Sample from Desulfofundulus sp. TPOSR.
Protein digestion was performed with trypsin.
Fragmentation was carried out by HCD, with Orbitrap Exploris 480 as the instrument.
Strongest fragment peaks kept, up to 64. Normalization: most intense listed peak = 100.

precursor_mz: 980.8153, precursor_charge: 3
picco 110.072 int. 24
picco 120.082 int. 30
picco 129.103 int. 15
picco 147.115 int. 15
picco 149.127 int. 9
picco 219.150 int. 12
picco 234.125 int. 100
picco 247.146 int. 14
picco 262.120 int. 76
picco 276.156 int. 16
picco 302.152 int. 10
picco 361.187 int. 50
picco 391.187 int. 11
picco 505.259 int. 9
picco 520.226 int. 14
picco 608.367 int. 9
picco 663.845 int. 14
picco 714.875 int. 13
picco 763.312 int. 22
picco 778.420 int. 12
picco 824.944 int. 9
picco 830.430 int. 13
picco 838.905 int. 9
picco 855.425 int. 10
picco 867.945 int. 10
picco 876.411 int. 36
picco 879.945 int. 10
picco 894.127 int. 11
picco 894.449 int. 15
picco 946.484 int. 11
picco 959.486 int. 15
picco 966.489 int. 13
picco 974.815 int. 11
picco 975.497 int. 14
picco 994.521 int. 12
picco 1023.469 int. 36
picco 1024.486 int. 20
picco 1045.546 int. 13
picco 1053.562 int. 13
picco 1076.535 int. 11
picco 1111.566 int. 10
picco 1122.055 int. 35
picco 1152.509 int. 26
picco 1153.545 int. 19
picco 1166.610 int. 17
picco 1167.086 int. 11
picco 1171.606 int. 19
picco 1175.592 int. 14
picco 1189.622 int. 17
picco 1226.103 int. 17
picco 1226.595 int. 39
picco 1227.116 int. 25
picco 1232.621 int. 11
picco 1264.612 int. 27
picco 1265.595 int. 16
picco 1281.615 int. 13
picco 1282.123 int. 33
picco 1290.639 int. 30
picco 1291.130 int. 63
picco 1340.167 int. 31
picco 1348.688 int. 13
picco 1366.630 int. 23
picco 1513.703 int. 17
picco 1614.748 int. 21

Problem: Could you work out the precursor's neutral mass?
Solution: That works out to 2939.424 Da: (m/z − 1.00728) × 3.

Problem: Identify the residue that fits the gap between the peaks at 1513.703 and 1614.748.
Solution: The residue mass of threonine (T) is 101.048, which matches the gap of 101.045.

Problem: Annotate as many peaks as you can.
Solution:
- y1+, 147.115
- y2+, 276.156
- y3+, 391.187
- y4+, 520.226
- y6+, 763.312
- y7+, 876.411
- y8+, 1023.469
- y9+, 1152.509
- y10+, 1265.595
- y11+, 1366.630
- y12+, 1513.703
- y13+, 1614.748
- y17++, 1053.562
- y19++, 1175.592
- y20++, 1226.103
- y21++, 1290.639
- y22++, 1340.167
- b2+, 262.120
- b3+, 361.187
- b9+, 1076.535
- b10+, 1189.622
- b11++, 663.845
- b16++, 959.486
- y1-H2O+, 129.103
- y19-NH3++, 1167.086
- y21-H2O++, 1281.615
- y21-NH3++, 1282.123
- b10-H2O+, 1171.606
- b17-NH3++, 1024.486
- a2+, 234.125
- parent-H2O+++, 974.815
- internal FV-CO, 219.150
- internal FV, 247.146
- immonium H, 110.072
- immonium F, 120.082
- y20++ iso1, 1226.595
- y21++ iso1, 1291.130

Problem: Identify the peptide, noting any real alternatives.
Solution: NFVETEDKLIHTFTLEFLNEEDEK (99%)

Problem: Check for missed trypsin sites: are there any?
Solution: 1 skipped, after K8.

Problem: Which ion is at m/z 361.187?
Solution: m/z 361.187 = b3+; the first 3 residues (NFV), charge 1+.